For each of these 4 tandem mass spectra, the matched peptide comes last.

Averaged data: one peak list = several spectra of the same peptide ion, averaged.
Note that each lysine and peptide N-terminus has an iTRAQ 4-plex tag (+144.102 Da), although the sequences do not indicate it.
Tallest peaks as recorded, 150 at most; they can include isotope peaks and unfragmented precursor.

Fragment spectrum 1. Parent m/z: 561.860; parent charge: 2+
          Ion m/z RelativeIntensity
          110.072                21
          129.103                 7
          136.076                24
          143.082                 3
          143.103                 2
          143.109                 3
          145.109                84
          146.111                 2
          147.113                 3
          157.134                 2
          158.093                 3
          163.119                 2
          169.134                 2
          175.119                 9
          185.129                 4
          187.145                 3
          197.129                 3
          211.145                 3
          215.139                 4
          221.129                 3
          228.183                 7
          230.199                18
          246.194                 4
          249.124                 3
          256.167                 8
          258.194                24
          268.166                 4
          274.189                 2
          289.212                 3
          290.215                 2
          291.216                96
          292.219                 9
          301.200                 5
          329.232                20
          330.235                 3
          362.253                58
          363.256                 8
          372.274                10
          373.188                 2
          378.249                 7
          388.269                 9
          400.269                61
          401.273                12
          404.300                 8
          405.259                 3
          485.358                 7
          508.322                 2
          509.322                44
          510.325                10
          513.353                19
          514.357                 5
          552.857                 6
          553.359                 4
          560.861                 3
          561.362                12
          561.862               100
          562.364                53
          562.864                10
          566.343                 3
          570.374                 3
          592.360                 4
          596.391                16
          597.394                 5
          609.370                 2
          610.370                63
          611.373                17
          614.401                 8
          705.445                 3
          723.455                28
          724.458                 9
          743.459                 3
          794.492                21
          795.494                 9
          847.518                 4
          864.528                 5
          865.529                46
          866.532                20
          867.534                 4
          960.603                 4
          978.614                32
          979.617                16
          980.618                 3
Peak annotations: 291.216 = y1 +K; 362.253 = y2 +A; 509.322 = y3 +F; 610.370 = y4 +T; 723.455 = y5 +L; 794.492 = y6 +A; 865.529 = y7 +A; 258.194 = b1 +I; 329.232 = b2 +A; 400.269 = b3 +A; 513.353 = b4 +L; 614.401 = b5 +T; 274.189 = y1-17; 592.360 = y4-18; 705.445 = y5-18; 847.518 = y7-18; 596.391 = b5-18; 743.459 = b6-18; 230.199 = a1; 372.274 = a3; 485.358 = a4; 552.857 = p-18^2+; 561.862 = p^2+; 143.082 = internal AA; 157.134 = internal AL-28; 185.129 = internal AL; 187.145 = internal LT-28; 197.129 = internal LT-18; 215.139 = internal LT; 221.129 = internal TF-28; 249.124 = internal TF; 256.167 = internal AAL; 145.109 = whole tag; 146.111 = whole tag 13C; 292.219 = y1 13C; 330.235 = b2 13C; 363.256 = y2 13C; 401.273 = b3 13C; 510.325 = y3 13C; 514.357 = b4 13C; 553.359 = p-18^2+ 13C; 562.364 = p^2+ 13C; 562.864 = p^2+ 13C2; 597.394 = b5-18 13C; 611.373 = y4 13C; 724.458 = y5 13C; 795.494 = y6 13C; 866.532 = y7 13C; 867.534 = y7 13C2
Call: IAALTFAK - confident, 99%
Monoisotopic mass: 1121.7052 Da
Backbone bonds with an ion: 7 of 7
From protein: Profilin (Pfn, Q8I2J4)

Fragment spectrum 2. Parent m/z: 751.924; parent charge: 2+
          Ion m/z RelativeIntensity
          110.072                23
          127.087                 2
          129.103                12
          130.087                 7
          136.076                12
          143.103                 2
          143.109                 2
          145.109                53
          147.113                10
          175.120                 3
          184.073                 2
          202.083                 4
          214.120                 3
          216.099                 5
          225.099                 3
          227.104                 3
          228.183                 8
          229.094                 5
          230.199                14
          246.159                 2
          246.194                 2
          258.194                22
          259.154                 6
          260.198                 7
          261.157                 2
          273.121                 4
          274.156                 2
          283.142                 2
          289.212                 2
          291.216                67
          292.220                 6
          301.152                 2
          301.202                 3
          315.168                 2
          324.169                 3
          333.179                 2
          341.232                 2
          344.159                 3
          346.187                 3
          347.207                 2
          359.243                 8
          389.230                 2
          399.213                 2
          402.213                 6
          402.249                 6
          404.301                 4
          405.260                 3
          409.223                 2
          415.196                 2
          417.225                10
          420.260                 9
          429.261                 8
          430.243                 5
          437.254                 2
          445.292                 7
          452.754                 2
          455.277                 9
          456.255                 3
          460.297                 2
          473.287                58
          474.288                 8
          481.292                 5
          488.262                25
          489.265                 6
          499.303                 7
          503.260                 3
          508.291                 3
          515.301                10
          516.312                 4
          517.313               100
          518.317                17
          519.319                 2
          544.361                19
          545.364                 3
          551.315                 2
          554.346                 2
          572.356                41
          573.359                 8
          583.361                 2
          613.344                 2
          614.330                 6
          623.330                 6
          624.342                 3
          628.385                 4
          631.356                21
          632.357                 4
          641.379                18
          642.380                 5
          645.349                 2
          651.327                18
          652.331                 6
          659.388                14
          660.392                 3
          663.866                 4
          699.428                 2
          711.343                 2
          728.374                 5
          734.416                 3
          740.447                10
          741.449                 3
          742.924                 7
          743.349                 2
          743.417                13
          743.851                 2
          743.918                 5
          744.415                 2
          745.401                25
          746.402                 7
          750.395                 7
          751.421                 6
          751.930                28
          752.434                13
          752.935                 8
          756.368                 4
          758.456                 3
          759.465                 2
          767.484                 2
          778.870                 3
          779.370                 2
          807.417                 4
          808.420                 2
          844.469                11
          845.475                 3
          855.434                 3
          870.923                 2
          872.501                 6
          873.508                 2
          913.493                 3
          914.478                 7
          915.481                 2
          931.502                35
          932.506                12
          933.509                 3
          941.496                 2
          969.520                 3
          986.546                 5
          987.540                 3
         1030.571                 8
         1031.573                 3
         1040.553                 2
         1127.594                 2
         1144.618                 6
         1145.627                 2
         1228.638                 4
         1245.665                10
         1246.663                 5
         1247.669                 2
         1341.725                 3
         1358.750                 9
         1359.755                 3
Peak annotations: 291.216 = y1 +K; 420.260 = y2 +E; 517.313 = y3 +P; 631.356 = y4 +N; 745.401 = y5 +N; 844.469 = y6 +V; 931.502 = y7 +S; 1030.571 = y8 +V; 1144.618 = y9 +N; 1245.665 = y10 +T; 623.330 = y10^2+; 258.194 = b1 +L; 359.243 = b2 +T; 473.287 = b3 +N; 572.356 = b4 +V; 659.388 = b5 +S; 758.456 = b6 +V; 872.501 = b7 +N; 986.546 = b8 +N; 402.249 = y2-18; 499.303 = y3-18; 613.344 = y4-18; 614.330 = y4-17; 728.374 = y5-17; 913.493 = y7-18; 914.478 = y7-17; 1127.594 = y9-17; 1228.638 = y10-17; 341.232 = b2-18; 455.277 = b3-18; 554.346 = b4-18; 641.379 = b5-18; 740.447 = b6-18; 969.520 = b8-17; 230.199 = a1; 445.292 = a3; 544.361 = a4; 742.924 = p-18^2+; 743.417 = p-17^2+; 751.930 = p^2+; 214.120 = internal NV; 216.099 = internal TN; 227.104 = internal PE; 229.094 = internal NN; 283.142 = internal NVS-18; 301.152 = internal NVS; 315.168 = internal TNV; 415.196 = internal SVNN; 145.109 = whole tag; 292.220 = y1 13C; 474.288 = b3 13C; 518.317 = y3 13C; 519.319 = y3 13C2; 545.364 = a4 13C; 573.359 = b4 13C; 632.357 = y4 13C; 642.380 = b5-18 13C; 660.392 = b5 13C; 741.449 = b6-18 13C; 743.918 = p-17^2+ 13C; 744.415 = p-17^2+ 13C2; 746.402 = y5 13C; 752.434 = p^2+ 13C; 752.935 = p^2+ 13C2; 759.465 = b6 13C; 845.475 = y6 13C; 873.508 = b7 13C; 915.481 = y7-17 13C; 932.506 = y7 13C; 933.509 = y7 13C2; 987.540 = b8 13C; 1031.573 = y8 13C; 1145.627 = y9 13C; 1246.663 = y10 13C; 1247.669 = y10 13C2
Call: LTNVSVNNPEK - confident, 99%
Monoisotopic mass: 1501.8344 Da
Backbone bonds with an ion: 10 of 10

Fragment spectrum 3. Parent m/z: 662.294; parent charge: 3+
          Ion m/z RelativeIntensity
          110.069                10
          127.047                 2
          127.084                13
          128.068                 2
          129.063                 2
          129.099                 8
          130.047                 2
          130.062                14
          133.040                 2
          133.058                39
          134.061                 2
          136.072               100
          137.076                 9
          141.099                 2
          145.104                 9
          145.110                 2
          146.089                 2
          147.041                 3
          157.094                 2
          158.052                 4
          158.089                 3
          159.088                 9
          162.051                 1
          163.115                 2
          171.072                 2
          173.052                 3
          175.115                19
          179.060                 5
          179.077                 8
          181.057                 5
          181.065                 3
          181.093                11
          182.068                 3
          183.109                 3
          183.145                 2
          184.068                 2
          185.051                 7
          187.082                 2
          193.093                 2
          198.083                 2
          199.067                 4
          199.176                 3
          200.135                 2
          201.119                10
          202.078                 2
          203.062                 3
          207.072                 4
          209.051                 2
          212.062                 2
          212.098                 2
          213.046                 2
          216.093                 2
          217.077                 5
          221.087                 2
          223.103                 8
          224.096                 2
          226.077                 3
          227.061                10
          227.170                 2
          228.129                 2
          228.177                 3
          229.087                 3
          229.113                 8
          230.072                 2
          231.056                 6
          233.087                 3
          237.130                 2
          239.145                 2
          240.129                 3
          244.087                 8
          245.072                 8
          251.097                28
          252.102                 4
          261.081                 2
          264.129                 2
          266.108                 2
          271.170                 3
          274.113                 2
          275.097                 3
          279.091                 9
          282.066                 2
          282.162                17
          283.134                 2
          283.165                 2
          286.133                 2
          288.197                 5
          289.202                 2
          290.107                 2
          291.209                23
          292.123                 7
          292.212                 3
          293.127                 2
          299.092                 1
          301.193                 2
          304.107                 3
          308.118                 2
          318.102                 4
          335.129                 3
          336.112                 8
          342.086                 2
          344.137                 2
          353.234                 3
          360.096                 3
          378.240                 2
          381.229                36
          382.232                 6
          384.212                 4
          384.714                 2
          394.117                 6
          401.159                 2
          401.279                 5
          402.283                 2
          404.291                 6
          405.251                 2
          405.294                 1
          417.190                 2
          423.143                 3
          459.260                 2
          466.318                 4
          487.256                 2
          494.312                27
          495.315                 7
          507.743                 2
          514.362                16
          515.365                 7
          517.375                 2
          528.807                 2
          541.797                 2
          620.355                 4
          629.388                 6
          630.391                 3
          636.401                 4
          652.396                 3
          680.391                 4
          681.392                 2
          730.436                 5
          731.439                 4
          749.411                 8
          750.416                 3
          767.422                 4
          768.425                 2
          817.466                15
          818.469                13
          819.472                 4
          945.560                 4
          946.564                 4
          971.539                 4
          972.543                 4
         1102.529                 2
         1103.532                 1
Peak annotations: 133.058 = y1 +N; 282.162 = b1 +H; 381.229 = b2 +V; 494.312 = b3 +I; 680.391 = b4 +W; 767.422 = b5 +S; 384.212 = b5^2+; 1102.529 = b8 +YGD; 244.087 = y2-18; 245.072 = y2-17; 360.096 = y3-17; 749.411 = b5-18; 353.234 = a2; 466.318 = a3; 652.396 = a4; 286.133 = internal GDI; 290.107 = internal SYG-18; 308.118 = internal SYG; 336.112 = internal YGD; 344.137 = internal DID; 394.117 = internal DYD; 401.159 = internal GDID; 423.143 = internal SYGD; 110.069 = Imm-H; 136.072 = Imm-Y; 159.088 = Imm-W; 145.104 = whole tag; 134.061 = y1 13C; 137.076 = Imm-Y 13C; 283.165 = b1 13C; 382.232 = b2 13C; 384.714 = b5^2+ 13C; 495.315 = b3 13C; 681.392 = b4 13C; 750.416 = b5-18 13C; 768.425 = b5 13C; 1103.532 = b8 13C
Call: HVIWSYGDIDYDDEN - confident, 99%
Monoisotopic mass: 1983.8608 Da
Backbone bonds with an ion: 7 of 14

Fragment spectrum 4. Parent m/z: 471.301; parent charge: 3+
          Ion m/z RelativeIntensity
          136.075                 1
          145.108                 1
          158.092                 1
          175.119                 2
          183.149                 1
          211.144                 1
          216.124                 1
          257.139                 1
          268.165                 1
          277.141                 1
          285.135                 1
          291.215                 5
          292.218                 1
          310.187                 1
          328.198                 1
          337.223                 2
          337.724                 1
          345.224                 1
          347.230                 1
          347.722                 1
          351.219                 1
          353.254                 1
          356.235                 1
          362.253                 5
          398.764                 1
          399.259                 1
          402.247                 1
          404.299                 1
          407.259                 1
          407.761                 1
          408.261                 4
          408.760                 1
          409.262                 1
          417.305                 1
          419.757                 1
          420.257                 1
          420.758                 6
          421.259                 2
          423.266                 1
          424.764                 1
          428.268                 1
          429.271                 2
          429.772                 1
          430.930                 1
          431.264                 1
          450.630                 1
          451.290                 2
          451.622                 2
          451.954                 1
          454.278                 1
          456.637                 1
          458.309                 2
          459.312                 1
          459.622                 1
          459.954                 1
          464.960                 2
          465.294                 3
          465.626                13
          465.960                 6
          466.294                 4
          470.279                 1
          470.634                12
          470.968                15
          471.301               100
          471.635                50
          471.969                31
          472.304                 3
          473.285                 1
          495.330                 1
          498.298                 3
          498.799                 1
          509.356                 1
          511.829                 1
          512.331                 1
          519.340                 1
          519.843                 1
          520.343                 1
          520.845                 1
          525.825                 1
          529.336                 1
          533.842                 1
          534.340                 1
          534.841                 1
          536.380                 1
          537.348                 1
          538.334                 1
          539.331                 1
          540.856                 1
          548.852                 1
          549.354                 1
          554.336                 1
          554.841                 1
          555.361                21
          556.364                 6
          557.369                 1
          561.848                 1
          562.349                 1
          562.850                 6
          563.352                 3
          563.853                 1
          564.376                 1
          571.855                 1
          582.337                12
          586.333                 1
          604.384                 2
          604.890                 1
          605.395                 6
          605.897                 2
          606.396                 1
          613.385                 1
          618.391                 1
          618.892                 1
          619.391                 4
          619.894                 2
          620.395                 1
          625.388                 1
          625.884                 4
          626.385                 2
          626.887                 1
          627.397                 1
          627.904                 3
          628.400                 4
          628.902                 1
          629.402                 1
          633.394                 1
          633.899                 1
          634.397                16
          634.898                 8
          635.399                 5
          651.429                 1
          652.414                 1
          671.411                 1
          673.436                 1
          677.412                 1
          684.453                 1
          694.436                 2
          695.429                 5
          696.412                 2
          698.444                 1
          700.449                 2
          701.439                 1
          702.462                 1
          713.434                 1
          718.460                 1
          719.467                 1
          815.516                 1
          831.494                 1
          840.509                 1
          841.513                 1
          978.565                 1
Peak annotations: 175.119 = y1 +R; 345.224 = y3 +GL; 458.309 = y4 +I; 555.361 = y5 +P; 356.235 = y6^2+ +R; 424.764 = y7^2+ +H; 498.298 = y8^2+ +F; 417.305 = b1 +K; 564.376 = b2 +F; 701.439 = b3 +H; 351.219 = b3^2+; 429.271 = b4^2+ +R; 534.340 = b6^2+ +PI; 562.850 = b7^2+ +G; 619.391 = b8^2+ +L; 158.092 = y1-17; 328.198 = y3-17; 538.334 = y5-17; 694.436 = y6-17; 347.722 = y6-17^2+; 831.494 = y7-17; 978.565 = y8-17; 840.509 = b4-17; 420.758 = b4-17^2+; 525.825 = b6-17^2+; 554.336 = b7-17^2+; 536.380 = a2; 673.436 = a3; 465.294 = p-18^3+; 465.626 = p-17^3+; 471.301 = p^3+; 183.149 = internal PI-28; 211.144 = internal PI; 257.139 = internal FH-28; 268.165 = internal PIG; 285.135 = internal FH; 145.108 = whole tag; 421.259 = b4-17^2+ 13C; 429.772 = b4^2+ 13C; 459.312 = y4 13C; 465.960 = p-17^3+ 13C; 466.294 = p-17^3+ 13C2; 471.635 = p^3+ 13C; 471.969 = p^3+ 13C2; 472.304 = p^3+ 13C3; 498.799 = y8^2+ 13C; 534.841 = b6^2+ 13C; 539.331 = y5-17 13C; 554.841 = b7-17^2+ 13C; 556.364 = y5 13C; 557.369 = y5 13C2; 563.352 = b7^2+ 13C; 563.853 = b7^2+ 13C2; 619.894 = b8^2+ 13C; 620.395 = b8^2+ 13C2; 841.513 = b4-17 13C
Call: KFHRPIGLR - confident, 99%
Monoisotopic mass: 1410.8816 Da
Backbone bonds with an ion: 8 of 8

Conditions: Origin (species): Plasmodium falciparum. Tandem mass spectra were obtained by HCD.